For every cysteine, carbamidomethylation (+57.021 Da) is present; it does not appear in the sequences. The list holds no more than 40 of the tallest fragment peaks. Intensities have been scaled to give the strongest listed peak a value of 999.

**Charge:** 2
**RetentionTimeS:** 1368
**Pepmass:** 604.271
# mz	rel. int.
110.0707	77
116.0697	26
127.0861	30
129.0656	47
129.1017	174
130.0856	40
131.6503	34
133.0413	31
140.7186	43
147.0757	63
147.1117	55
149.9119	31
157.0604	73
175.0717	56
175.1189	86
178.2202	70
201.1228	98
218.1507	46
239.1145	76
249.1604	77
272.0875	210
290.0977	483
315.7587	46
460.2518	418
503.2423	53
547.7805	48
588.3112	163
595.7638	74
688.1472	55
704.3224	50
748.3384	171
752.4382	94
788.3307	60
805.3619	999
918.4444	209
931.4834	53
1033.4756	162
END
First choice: SSDLGCQPSRT
Estimated probability: 99%
Molecular formula: C46H78N16O20S; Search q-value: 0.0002; Species: Homo sapiens; Specificity: one end was not made by the enzyme
Peak identities: 460.25 [y4], 588.31 [y5], 748.34 [y6], 805.36 [y7], 918.44 [y8], 1033.48 [y9], 175.07 [b2], 290.10 [b3], 788.33 [y7-NH3], 157.06 [b2-H2O], 272.09 [b3-H2O], 147.08 [a2], 595.76 [p-NH3²⁺], 133.04 [immonium C(cam)]

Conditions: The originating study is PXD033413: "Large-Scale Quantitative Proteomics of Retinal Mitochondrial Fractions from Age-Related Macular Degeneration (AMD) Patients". Sampled organism(s): Homo sapiens. Recorded for this sample: material: retinal pigment epithelium, organelle-enriched fraction; clinical group: no AMD (Minnesota Grading System stage 1). The protease here was trypsin. Spectra from Orbitrap Fusion Lumos.